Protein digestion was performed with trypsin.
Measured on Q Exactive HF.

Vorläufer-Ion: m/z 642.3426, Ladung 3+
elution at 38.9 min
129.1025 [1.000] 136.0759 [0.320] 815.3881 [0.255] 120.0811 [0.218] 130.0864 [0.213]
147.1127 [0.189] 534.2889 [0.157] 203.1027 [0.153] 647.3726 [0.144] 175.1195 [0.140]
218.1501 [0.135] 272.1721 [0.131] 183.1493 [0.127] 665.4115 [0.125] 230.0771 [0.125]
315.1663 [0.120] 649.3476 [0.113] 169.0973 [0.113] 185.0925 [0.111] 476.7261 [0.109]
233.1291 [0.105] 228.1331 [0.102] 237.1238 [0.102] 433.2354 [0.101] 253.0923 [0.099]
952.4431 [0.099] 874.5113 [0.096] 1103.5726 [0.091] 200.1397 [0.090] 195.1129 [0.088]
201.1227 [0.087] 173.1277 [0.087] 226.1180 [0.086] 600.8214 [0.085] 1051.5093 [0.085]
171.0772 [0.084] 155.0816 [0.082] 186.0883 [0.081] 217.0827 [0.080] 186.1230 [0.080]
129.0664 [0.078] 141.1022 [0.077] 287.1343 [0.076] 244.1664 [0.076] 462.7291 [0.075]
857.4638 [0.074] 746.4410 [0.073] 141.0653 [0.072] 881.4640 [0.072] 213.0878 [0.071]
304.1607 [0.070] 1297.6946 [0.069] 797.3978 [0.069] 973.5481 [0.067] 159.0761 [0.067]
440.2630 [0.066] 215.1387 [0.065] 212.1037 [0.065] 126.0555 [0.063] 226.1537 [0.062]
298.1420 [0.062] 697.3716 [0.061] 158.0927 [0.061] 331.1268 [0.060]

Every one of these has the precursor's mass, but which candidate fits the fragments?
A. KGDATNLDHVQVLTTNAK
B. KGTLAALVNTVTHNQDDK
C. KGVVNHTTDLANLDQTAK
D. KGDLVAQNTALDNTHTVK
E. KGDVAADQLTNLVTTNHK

Answer: A
Count the b and y ions that match: 13 for A, 2 for B, 4 for C, 2 for D and 2 for E.

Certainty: almost certain, 99%
Ions assigned:
129.1025: y1-H2O
130.0864: y1-NH3
147.1127: y1
169.0973: b2-NH3
186.1230: b2
200.1397: y2-H2O
201.1227: y2-NH3
218.1501: y2
237.1238: b5++
287.1343: int. ATN
315.1663: y3-NH3
433.2354: y4
476.7261: b9++
534.2889: y5
647.3726: y6
746.4410: y7
815.3881: b8
857.4638: y8-NH3
874.5113: y8
952.4431: b9
1051.5093: b10